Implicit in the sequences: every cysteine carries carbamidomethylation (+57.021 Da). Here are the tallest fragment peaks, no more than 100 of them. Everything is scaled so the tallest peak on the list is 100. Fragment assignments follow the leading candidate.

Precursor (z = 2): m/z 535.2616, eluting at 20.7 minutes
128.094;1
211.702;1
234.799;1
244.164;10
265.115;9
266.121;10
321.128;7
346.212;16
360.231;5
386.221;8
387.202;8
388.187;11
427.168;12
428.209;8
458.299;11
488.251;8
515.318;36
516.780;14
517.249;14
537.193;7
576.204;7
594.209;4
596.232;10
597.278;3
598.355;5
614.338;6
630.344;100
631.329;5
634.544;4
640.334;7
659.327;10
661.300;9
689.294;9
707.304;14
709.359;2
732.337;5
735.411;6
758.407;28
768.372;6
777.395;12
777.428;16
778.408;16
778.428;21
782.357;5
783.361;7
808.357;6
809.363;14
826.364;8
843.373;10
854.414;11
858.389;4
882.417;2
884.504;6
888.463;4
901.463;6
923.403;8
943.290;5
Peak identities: 244.164 -> y2, 265.115 -> a2, 458.299 -> y4, 515.318 -> y5, 537.193 -> b4-H2O, 594.209 -> b5-H2O, 630.344 -> y6, 707.304 -> b6-H2O, 777.428 -> y7, 808.357 -> b7-H2O, 826.364 -> b7, 923.403 -> b8
Top hit: EYFDGITPK - 0.99
Modified residues: none
Calculated monoisotopic mass: 1068.5128 Da
Observed mass: 1068.509 Da
Residues whose order the peaks leave open: E1-Y2, I6-T7

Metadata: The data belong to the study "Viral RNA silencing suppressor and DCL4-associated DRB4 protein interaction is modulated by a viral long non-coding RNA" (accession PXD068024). The sample is from Nicotiana benthamiana. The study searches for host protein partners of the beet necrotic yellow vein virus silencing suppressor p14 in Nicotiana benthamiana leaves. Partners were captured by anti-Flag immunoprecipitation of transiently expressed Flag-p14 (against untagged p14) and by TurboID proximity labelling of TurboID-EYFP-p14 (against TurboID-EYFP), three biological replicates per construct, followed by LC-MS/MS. Experimental condition: material: leaf; treatment: TurboID-EYFP-p14 (bait); extract: streptavidin enrichment of biotinylated proteins; dose: 200 µM biotin; time: 40 h post-infiltration plus 6 h biotin; method: timsTOF Pro 2, DDA. Digestion of the proteins employed trypsin.